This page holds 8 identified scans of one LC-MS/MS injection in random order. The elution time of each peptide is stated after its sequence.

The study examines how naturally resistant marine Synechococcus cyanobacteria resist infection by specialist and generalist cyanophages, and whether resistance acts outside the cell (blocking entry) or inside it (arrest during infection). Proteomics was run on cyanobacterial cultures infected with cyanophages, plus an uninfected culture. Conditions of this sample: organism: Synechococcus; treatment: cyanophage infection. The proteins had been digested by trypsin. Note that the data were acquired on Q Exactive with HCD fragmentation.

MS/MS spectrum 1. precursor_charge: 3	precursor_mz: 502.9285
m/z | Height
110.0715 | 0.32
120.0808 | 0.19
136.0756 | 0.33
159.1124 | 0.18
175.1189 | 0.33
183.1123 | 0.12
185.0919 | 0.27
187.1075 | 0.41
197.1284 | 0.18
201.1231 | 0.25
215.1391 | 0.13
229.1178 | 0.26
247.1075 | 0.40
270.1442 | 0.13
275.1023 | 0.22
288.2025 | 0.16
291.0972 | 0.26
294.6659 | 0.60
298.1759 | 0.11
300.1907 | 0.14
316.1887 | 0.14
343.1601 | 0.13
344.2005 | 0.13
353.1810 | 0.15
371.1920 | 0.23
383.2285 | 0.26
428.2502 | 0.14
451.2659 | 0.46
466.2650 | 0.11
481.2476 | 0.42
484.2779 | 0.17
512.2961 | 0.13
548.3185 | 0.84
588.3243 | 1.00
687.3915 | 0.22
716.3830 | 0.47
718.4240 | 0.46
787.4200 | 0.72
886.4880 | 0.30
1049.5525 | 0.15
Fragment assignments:
- y7, 787.4200
- y6, 716.3830
- y1, 175.1189
- imm Y, 136.0756
- imm H, 110.0715
- y8, 886.4880
- b2, 229.1178
- a2, 201.1231
- imm F, 120.0808
- y2, 288.2025
- y9, 1049.5525
- y4, 512.2961
Call: IDAGTYVAGFSHLR (almost certain)
Retention time: 155.4 min

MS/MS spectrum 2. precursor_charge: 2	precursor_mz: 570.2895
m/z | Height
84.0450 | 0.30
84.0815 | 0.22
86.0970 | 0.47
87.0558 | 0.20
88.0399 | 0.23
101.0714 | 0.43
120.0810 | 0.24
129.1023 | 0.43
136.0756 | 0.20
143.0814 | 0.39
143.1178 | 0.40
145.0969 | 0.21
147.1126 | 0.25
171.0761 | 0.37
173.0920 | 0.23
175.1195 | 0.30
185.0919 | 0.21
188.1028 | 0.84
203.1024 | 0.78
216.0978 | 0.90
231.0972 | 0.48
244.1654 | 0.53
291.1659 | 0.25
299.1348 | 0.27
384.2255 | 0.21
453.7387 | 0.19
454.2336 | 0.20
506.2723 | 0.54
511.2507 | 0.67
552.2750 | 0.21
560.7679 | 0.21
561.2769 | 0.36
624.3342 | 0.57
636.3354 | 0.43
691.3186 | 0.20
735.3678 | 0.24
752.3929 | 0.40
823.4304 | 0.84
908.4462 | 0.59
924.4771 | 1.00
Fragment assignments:
- y9, 924.4771
- b2, 216.0978
- a2, 188.1028
- y8, 823.4304
- internal TT, 203.1024
- y5, 511.2507
- y6, 624.3342
- imm L/I, 86.0970
- imm Q, 101.0714
- y1-H2O, 129.1023
- y7, 752.3929
- parent-H2O(2+), 561.2769
- imm Q-NH3, 84.0450
- b3-H2O, 299.1348
- y3, 291.1659
- y1, 147.1126
- y7-NH3, 735.3678
- internal TA, 173.0920
- imm K-NH3, 84.0815
- internal TA-CO, 145.0969
- internal TT-H2O, 185.0919
- a1, 87.0558
- y4, 454.2336
- imm Y, 136.0756
- y9-H2O(2+), 453.7387
Call: NTTAQIGYGSK (almost certain)
Retention time: 56.5 min

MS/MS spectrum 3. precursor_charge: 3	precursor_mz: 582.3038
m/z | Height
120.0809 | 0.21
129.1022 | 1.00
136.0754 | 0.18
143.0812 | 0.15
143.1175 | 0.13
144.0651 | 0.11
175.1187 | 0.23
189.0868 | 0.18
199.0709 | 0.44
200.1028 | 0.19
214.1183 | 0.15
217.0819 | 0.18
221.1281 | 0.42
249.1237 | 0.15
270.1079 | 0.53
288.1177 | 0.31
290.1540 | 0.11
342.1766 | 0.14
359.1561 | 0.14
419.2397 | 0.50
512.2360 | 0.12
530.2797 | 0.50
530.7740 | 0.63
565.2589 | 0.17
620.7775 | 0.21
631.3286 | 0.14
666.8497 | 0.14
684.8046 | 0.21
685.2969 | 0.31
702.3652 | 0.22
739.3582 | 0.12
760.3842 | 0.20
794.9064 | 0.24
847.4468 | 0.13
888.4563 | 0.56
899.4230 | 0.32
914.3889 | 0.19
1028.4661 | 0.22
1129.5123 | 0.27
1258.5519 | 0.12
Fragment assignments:
- a1, 129.1022
- y8, 888.4563
- y3, 419.2397
- y16(2+), 794.9064
- y1, 175.1187
- y14(2+), 702.3652
- imm F, 120.0809
- b2, 214.1183
- b3, 342.1766
- y12(2+), 631.3286
- y13(2+), 666.8497
Call: (cam)-VGQAAASSKPGSIDPFR (highly likely)
Retention time: 102.0 min

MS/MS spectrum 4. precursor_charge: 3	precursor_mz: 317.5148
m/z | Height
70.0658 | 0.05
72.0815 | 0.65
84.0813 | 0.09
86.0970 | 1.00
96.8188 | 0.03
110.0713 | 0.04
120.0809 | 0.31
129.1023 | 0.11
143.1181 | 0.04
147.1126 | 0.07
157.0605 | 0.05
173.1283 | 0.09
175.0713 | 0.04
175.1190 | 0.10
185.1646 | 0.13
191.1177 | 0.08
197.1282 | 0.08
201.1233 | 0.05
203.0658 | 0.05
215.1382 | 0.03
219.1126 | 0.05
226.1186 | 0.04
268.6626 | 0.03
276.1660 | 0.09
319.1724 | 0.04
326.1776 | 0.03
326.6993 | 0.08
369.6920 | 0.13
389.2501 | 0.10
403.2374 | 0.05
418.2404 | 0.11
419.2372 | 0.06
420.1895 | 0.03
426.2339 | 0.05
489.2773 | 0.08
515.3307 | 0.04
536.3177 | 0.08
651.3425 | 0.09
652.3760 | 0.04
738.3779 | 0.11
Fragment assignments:
- imm L/I, 86.0970
- imm V, 72.0815
- imm F, 120.0809
- a2, 185.1646
- y6(2+), 369.6920
- y1-H2O, 129.1023
- y6, 738.3779
- y3, 389.2501
- imm K-NH3, 84.0813
- internal LS-CO, 173.1283
- y5, 651.3425
- y4, 536.3177
- y1, 147.1126
- y7(2+), 426.2339
- internal SD, 203.0658
- internal LS, 201.1233
- internal SD-CO, 175.0713
- y4(2+), 268.6626
- y5(2+), 326.1776
Call: VLSDFNKK (almost certain)
Retention time: 51.7 min

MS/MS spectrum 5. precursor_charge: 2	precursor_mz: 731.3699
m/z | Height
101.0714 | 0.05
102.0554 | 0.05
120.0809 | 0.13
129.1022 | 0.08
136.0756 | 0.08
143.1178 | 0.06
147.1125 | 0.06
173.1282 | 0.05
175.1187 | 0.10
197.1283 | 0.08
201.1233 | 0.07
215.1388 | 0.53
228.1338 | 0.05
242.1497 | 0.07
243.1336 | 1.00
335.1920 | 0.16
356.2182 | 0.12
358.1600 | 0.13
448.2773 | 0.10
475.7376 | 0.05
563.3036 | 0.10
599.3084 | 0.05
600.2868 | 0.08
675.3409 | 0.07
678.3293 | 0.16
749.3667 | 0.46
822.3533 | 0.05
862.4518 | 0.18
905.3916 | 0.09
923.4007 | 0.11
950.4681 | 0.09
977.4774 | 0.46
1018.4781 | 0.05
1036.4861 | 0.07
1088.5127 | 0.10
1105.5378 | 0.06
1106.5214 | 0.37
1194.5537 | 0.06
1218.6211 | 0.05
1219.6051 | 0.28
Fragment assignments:
- b2, 243.1336
- a2, 215.1388
- y7, 749.3667
- y9, 977.4774
- y10, 1106.5214
- y11, 1219.6051
- y8, 862.4518
- y6, 678.3293
- y3, 335.1920
- internal IQ(deam)D, 358.1600
- b3, 356.2182
- y4, 448.2773
- y10-H2O, 1088.5127
- y5, 563.3036
- b5, 600.2868
- y1-H2O, 129.1022
- internal IS, 201.1233
- y1, 147.1125
- imm E, 102.0554
- internal IS-CO, 173.1282
Call: LEIQ(deam)DIADDISTK (almost certain)
Retention time: 172.2 min

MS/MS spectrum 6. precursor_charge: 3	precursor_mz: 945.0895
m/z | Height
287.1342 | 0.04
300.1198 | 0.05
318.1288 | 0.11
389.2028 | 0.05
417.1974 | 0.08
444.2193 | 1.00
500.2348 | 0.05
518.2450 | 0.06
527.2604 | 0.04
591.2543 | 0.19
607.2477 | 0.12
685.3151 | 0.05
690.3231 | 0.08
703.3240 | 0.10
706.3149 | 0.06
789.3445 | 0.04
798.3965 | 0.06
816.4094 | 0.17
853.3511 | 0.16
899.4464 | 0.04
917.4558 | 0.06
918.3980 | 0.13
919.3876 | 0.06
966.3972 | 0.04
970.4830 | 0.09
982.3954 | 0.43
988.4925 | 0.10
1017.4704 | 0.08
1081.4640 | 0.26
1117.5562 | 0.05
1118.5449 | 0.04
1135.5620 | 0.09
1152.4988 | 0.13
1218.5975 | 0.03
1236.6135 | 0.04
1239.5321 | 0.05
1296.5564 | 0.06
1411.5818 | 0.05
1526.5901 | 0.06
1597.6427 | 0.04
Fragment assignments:
- y4, 444.2193
- y8, 982.3954
- y9, 1081.4640
- y5, 591.2543
- b8, 816.4094
- y7, 853.3511
- y10, 1152.4988
- y8-CH4SO, 918.3980
- b3, 318.1288
- b10, 988.4925
- b7, 703.3240
- b11, 1135.5620
- b10-H2O, 970.4830
- y6, 690.3231
- y9-CH4SO, 1017.4704
- b4, 417.1974
- y12, 1296.5564
- b9, 917.4558
- b8-H2O, 798.3965
- b5, 518.2450
- b11-H2O, 1117.5562
- y11, 1239.5321
- y13, 1411.5818
- a4, 389.2028
- b7-H2O, 685.3151
- b5-H2O, 500.2348
- b3-H2O, 300.1198
- y15, 1597.6427
- b12, 1236.6135
- b9-H2O, 899.4464
- internal TGQ, 287.1342
- y5-CH4SO, 527.2604
- b12-H2O, 1218.5975
Call: TTDVTGQITAFTADDGSAVEM(diox)VM(ox)PGDR (highly likely)
Retention time: 171.3 min

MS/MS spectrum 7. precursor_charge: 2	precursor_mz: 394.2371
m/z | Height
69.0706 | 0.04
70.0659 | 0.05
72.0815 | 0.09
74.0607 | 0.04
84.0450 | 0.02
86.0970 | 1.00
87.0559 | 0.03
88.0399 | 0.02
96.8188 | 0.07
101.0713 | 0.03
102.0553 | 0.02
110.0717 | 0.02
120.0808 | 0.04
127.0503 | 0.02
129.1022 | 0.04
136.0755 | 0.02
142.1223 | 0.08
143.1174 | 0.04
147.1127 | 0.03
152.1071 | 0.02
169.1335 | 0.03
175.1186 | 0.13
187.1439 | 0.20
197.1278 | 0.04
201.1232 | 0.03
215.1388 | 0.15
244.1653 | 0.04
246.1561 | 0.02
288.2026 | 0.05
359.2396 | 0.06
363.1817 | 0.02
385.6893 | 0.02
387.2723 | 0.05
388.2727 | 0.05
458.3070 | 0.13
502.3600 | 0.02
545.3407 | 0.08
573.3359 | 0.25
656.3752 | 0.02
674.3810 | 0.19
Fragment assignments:
- imm L/I, 86.0970
- y5, 573.3359
- a2, 187.1439
- y6, 674.3810
- b2, 215.1388
- y4, 458.3070
- y1, 175.1186
- imm V, 72.0815
- y3, 359.2396
- imm T, 74.0607
- b2-H2O, 197.1278
- imm D, 88.0399
- y2, 246.1561
- y6-H2O, 656.3752
Call: ITDVIAR (almost certain)
Retention time: 72.1 min

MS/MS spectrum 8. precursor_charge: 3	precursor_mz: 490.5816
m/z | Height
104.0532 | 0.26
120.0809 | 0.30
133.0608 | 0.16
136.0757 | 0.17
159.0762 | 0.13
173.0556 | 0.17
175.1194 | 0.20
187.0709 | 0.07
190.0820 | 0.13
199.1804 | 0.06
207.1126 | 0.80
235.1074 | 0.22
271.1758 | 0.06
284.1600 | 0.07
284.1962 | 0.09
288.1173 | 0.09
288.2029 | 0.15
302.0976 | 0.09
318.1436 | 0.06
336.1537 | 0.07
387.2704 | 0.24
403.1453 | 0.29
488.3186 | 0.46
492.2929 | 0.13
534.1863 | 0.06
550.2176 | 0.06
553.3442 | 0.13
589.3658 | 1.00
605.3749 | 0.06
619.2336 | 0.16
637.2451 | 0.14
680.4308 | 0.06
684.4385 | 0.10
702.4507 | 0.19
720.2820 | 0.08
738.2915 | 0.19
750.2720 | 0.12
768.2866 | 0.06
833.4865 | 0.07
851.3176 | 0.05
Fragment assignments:
- y5, 589.3658
- a2, 207.1126
- y4, 488.3186
- imm F, 120.0809
- internal TGED, 403.1453
- imm M, 104.0532
- y3, 387.2704
- b2, 235.1074
- y1, 175.1194
- y6, 702.4507
- b6-H2O, 619.2336
- y2, 288.2029
- b6, 637.2451
- internal TG, 159.0762
- b7-H2O, 750.2720
- y6-H2O, 684.4385
- internal GED, 302.0976
- internal TGE, 288.1173
- b3, 336.1537
- y7, 833.4865
- internal GE, 187.0709
- b7, 768.2866
- y2-NH3, 271.1758
- b3-H2O, 318.1436
Call: SFTGEDMLTTVLR (almost certain)
Retention time: 191.8 min